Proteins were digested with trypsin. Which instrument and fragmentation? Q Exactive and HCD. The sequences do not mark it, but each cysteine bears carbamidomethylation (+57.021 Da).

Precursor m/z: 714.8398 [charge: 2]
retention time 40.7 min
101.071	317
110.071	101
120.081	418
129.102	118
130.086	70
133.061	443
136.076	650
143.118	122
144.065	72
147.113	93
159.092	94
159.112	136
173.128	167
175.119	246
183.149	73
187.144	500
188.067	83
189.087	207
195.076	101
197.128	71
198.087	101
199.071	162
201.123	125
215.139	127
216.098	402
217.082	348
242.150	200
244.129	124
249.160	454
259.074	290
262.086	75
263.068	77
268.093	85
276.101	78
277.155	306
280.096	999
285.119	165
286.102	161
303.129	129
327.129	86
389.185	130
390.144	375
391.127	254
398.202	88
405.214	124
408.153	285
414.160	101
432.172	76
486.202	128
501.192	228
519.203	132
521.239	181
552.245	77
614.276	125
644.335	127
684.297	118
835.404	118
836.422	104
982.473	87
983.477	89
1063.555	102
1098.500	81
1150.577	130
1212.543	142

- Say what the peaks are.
  101.07 [immonium Q] | 133.06 [y1] | 136.08 [immonium Y] | 189.09 [a2] | 199.07 [b2-H2O] | 216.10 [y2-CH4SO] | 217.08 [b2] | 262.09 [y2-H2O] | 263.07 [y2-NH3] | 280.10 [y2] | 285.12 [int(SQS-H2O)] | 286.10 [b3-H2O] | 303.13 [int(SQS)] | 389.19 [int(LQM(+15.99))] | 390.14 [y3-H2O] | 391.13 [y3-NH3] | 405.21 [int(YLQ)] | 408.15 [y3] | 414.16 [b4-H2O] | 432.17 [b4] | 501.19 [b5-H2O] | 519.20 [b5] | 521.24 [y4] | 552.25 [int(YLQM(+15.99))] | 614.28 [b6-H2O] | 684.30 [y5]

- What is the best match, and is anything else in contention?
  1) DTSQSILYLQM(+15.99)N: firm, 99%

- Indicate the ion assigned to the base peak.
  The peak at m/z 280.096 is y2: the last 2 residues (MN), charge 1+.

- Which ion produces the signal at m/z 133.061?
  m/z 133.061 is labelled y1, which refers to the last residue (N), charge 1+.